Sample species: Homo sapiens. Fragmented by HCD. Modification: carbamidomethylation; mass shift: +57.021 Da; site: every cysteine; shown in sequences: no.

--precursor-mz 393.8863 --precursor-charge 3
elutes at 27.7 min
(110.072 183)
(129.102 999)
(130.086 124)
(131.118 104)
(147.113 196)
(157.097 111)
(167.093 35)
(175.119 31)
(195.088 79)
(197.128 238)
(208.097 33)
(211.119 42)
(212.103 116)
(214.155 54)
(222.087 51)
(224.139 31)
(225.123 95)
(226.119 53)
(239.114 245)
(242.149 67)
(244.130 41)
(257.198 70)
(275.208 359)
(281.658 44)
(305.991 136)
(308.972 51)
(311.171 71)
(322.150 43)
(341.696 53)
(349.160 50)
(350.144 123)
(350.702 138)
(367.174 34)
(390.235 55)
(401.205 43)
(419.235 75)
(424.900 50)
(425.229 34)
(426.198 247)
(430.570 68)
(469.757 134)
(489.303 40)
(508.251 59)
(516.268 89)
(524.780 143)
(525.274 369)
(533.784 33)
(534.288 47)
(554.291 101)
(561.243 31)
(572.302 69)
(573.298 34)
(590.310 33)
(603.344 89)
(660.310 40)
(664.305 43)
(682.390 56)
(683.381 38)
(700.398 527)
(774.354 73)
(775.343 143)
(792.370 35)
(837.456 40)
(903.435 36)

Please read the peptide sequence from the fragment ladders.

With m/z 393.8863 and charge 3+, the precursor has a neutral mass of 1178.637 Da.

y ladder from the C-terminus, baseline water + proton = 19.018:
y1 147.113: +128.095 = K
y2 275.208: +128.095 = K
y3 390.235: +115.027 = D
y4 489.303: +99.068 = V
y5 603.344: +114.041 = N
y6 700.398: +97.054 = P
y7 837.456: +137.058 = H
The gap from the last y ion to the whole peptide (MH+) is 342.19, which corresponds to a mass that would fit R + W

The steps fix <342.19>HPNVDKK, where a mass stands for residues that they leave open.

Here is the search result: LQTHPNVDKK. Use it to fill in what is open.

Gap 342.19 -> LQT (342.190)
Whole peptide: calculated 1178.641 Da, measured 1178.637.

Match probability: 0.99
Fragment ions: 110.072: imm H, 129.102: y1-H2O, 130.086: y1-NH3, 147.113: y1, 211.119: int(TH-CO), 212.103: int(PN), 214.155: a2, 224.139: b2-H2O, 225.123: b2-NH3, 239.114: int(TH), 242.149: b2, 244.130: int(DK), 257.198: y2-H2O, 275.208: y2, 311.171: int(PNV), 341.696: y6-H2O(2+), 349.160: int(HPN), 350.702: y6(2+), 367.174: int(QTH), 390.235: y3, 419.235: y7(2+), 426.198: int(PNVD), 469.757: y8(2+), 489.303: y4, 524.780: y9-H2O(2+), 525.274: y9-NH3(2+), 533.784: y9(2+), 554.291: int(PNVDK), 603.344: y5, 682.390: y6-H2O, 700.398: y6, 837.456: y7